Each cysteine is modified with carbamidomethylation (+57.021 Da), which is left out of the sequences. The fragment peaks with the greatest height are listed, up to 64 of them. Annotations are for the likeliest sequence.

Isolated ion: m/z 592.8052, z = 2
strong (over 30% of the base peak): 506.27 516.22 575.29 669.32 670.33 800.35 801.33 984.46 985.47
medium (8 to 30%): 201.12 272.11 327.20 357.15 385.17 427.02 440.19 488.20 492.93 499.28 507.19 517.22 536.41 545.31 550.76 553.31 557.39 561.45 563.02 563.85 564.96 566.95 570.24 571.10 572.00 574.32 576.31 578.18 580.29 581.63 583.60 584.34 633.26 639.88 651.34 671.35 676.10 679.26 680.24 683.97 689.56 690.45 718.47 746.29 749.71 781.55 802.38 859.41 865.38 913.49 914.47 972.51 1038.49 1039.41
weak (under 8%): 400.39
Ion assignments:
506.27: y4
669.32: y5
800.35: y6
400.39: y6 2+
913.49: y7
984.46: y8
492.93: y8 2+
557.39: y9 2+
201.12: b2
272.11: b3
385.17: b4
516.22: b5
679.26: b6
1038.49: b9
357.15: a4
488.20: a5 or y4-H2O
507.19: y4 iso1
517.22: b5 iso1
670.33: y5 iso1
680.24: b6 iso1
801.33: y6 iso1
914.47: y7 iso1
985.47: y8 iso1
1039.41: b9 iso1
Best hit: AEALMYPVYK
Probability: 0.99
Precursor mass error: +0.9 ppm
Backbone bonds with an ion: 7 of 9
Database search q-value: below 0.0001
Order taken from the database: P7-Y9

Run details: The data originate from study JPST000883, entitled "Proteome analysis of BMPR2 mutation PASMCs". Biological source: Mus musculus. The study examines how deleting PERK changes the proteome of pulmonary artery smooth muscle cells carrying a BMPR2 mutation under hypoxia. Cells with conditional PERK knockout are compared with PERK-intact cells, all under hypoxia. Peptides were produced with trypsin as the protease. Measurements were performed with Orbitrap Fusion ETD as the instrument. The fragment scans are low resolution (about ±0.5 m/z).